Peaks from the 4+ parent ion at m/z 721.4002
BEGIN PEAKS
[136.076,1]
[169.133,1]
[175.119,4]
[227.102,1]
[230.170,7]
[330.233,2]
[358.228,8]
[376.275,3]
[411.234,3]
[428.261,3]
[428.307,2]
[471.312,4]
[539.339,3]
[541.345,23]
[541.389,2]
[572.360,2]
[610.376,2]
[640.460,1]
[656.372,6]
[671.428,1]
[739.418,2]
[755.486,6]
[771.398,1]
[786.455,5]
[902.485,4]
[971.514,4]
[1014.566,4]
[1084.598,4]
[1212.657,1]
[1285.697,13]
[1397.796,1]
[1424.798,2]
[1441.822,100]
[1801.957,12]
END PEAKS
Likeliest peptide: [TMT6plex]-VVIVDPETNK[TMT6plex]EM[Oxidation]SVQEAYK[TMT6plex]
Estimated probability: 90%
Mods: a TMT 6/10/11-plex tag on the N-terminus, a TMT 6/10/11-plex tag on K10, oxidation on M12 and a TMT 6/10/11-plex tag on K19 | Formula: C119[13C]12H215N26[15N]3O40S | Calculated monoisotopic mass: 2881.5715 Da | Precursor error: +0.1 ppm | Bonds covered: 8 of 18 | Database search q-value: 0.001 | Source protein: Desmoplakin (DSP, P15924) | Protein positions: 2466-2484 | Species: Homo sapiens | Precursor neutral mass: 2881.572 Da
Explained peaks:
136.076 imm Y
230.170 cleaved tag
376.275 y1
428.307 b2
539.339 y2
541.389 b3
610.376 y3
640.460 b4
739.418 y4
755.486 b5

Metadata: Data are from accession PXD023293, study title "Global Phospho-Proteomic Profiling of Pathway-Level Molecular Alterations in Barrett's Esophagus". Species of origin: Homo sapiens. Recorded for this sample: material: esophageal biopsy; multiplexed: Barrett's esophagus, paired adjacent normal and non-Barrett's control biopsies. Protease: trypsin. Instrument used: Q Exactive HF-X. These are deconvoluted peaks, so an ion of higher charge, the precursor included, can appear at its 1+ m/z.